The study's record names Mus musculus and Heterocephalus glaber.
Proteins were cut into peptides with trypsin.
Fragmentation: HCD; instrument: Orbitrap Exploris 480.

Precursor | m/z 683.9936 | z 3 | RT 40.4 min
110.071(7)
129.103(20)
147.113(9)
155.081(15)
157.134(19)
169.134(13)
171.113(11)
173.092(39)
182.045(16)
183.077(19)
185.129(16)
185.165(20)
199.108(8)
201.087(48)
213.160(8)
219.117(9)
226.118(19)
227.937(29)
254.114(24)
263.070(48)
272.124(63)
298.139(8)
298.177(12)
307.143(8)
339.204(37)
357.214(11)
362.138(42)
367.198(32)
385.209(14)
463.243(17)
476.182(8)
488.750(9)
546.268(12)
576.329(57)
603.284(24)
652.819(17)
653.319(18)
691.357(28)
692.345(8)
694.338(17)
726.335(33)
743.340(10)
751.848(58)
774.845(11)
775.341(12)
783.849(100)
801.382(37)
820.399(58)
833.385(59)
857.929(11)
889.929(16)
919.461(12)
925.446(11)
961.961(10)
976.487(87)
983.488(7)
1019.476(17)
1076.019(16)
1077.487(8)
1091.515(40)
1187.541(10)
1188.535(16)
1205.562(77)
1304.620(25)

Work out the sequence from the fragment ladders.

The precursor at m/z 683.9936, charge 3+, has a neutral mass of 2048.959 Da.

Reading from the C-terminal end, the y series starts at water plus a proton (19.018):
y1 147.113: +128.095 = K
y2 307.143: +160.030 = C(+57.02)
y3 463.243: +156.100 = R
y4 576.329: +113.086 = L/I
y5 691.357: +115.028 = D
y6 820.399: +129.042 = E
y7 919.461: +99.062 = V
y8 976.487: +57.026 = G
y9 1091.515: +115.028 = D
y10 1205.562: +114.047 = N
y11 1304.620: +99.058 = V
From the end of the y ladder to the whole peptide (MH+): 745.35 = a gap that this step does not resolve

From the N-terminus, the b series, with one proton (1.007) as its origin:
b2 201.087: +200.080 = a gap (could be A + E, in either order)
b3 272.124: +71.037 = A
b4 385.209: +113.085 = L/I

Across the two ladders, b 385.209 to the complement of y 1304.620: 361.14 = a gap that this step does not resolve

Sequence with mass gaps: [gap 200.080]AL[gap 361.14]VNDGVEDLRC(cam)K. Read L as L or I.

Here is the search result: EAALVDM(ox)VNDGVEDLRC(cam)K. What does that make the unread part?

The gap of 200.080 is EA, calculated 200.080.
The gap of 361.14 is VDM(ox), calculated 361.131.
The whole peptide comes to 2048.951 Da, against 2048.959 measured.

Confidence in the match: very strong, 99%
Fragment matches: 783.85 = y13++ | 976.49 = y8 | 1205.56 = y10 | 272.12 = b3 | 833.39 = y14++ | 820.40 = y6 | 751.85 = y13-CH4SO++ | 576.33 = y4 | 263.07 = internal DM(ox) | 201.09 = b2 | 362.14 = internal VDM(ox) | 1091.52 = y9 | 173.09 = a2 | 801.38 = y14-CH4SO++ | 726.34 = y12++ | 367.20 = b4-H2O | 691.36 = y5 | 1304.62 = y11 | 603.28 = y10++ | 254.11 = b3-H2O | 129.10 = y1-H2O | 185.17 = internal LV-CO | 157.13 = internal AL-CO | 183.08 = b2-H2O | 653.32 = y11++ M+1 | 463.24 = y3 | 652.82 = y11++ | 694.34 = y12-CH4SO++ | 1188.54 = y10-NH3 | 185.13 = internal AL | 889.93 = y15++ | 385.21 = b4 | 919.46 = y7 | 775.34 = y13-NH3++ | 546.27 = y9++ | 925.45 = y16++ | 357.21 = a4 | 774.85 = y13-H2O++ | 857.93 = y15-CH4SO++ | 1187.54 = y10-H2O | 488.75 = y8++ | 147.11 = y1 | 307.14 = y2 | 476.18 = internal DM(ox)VN | 213.16 = internal LV